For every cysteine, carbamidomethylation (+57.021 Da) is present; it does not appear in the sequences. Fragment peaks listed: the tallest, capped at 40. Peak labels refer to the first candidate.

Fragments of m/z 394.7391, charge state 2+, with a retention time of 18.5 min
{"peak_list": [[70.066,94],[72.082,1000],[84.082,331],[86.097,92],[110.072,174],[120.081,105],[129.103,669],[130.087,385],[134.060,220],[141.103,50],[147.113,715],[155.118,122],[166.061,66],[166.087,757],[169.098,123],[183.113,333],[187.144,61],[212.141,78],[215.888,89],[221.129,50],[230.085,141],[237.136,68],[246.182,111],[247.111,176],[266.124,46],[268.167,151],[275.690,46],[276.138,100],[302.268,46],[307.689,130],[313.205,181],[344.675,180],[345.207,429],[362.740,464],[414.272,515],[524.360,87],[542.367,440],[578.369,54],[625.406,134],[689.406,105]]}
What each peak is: 72.082 [imm V], 147.113 [y1], 129.103 [y1-H2O], 414.272 [y4], 362.740 [p-CH4SO 2+], 542.367 [y5], 345.207 [y6 2+], 130.087 [y1-NH3], 183.113 [b2-CH4SO], 84.082 [imm K-NH3], 313.205 [y6-CH4SO 2+], 247.111 [b2], 268.167 [int(PAV)], 625.406 [y6-CH4SO], 169.098 [int(PA)], 246.182 [y2], 689.406 [y6], 276.138 [int(M(ox)K)], 70.066 [imm P], 578.369 [b6-CH4SO], 141.103 [int(PA-CO)]
ID: VM(ox)KPAVK, probability 0.99
Mods: oxidation on M2; Chemical formula: C35H65N9O9S; Bonds covered: 5 of 6; Order taken from the database: P4-A5

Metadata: Source species: Ectocarpus siliculosus. Proteins were cut into peptides with trypsin. Data were collected with HCD fragmentation on Q Exactive HF-X.